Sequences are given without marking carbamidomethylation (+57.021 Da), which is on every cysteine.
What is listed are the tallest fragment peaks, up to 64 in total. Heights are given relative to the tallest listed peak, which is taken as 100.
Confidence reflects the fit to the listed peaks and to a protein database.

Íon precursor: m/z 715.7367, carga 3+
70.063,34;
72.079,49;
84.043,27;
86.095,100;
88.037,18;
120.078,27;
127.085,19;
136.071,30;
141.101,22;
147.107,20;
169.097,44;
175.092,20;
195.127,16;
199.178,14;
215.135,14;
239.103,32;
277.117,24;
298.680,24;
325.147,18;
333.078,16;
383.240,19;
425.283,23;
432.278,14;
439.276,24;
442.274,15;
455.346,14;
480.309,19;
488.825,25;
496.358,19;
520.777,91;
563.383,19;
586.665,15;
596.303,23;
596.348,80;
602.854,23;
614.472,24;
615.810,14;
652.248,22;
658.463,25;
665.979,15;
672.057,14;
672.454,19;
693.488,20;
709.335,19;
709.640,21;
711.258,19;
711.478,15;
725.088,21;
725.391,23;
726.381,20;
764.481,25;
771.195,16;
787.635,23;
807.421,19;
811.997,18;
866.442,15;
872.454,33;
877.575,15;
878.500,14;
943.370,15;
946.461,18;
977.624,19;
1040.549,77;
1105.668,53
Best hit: LLLRPGNLVEPAFEPGPGLR, probability 0.90
Calculated monoisotopic mass: 2144.2106 Da; Explained intensity: 49%; Backbone bonds with an ion: 8 of 19; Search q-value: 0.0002; Precursor neutral mass: 2144.188 Da; Order not fixed by the main ion series: L1-R4, P5-N7, L8-V9, P11-A12, P15-G16, P17-R20
Fragment matches: 442.27 (y4) | 596.35 (y6) | 298.68 (y6^2) | 725.39 (y7) | 872.45 (y8) | 1040.55 (y10) | 520.78 (y10^2) | 496.36 (b4) | 764.48 (b7) | 488.83 (b9^2) | 1105.67 (b10) | 480.31 (b9-NH3^2) | 199.18 (a2) | 141.10 (int. PA-CO) | 169.10 (int. PA) | 277.12 (int. FE) | 70.06 (P immonium) | 72.08 (V immonium) | 86.10 (L/I immonium) | 120.08 (F immonium)

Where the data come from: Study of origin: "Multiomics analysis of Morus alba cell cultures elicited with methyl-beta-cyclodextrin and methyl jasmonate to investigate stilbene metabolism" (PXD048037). Species: Morus alba. Sample details: material: suspension culture cells; extract: total protein, phenol extraction, tryptic digest. The proteins had been digested by trypsin. Spectra were recorded on 6550 iFunnel Q-TOF LC/MS using CID fragmentation.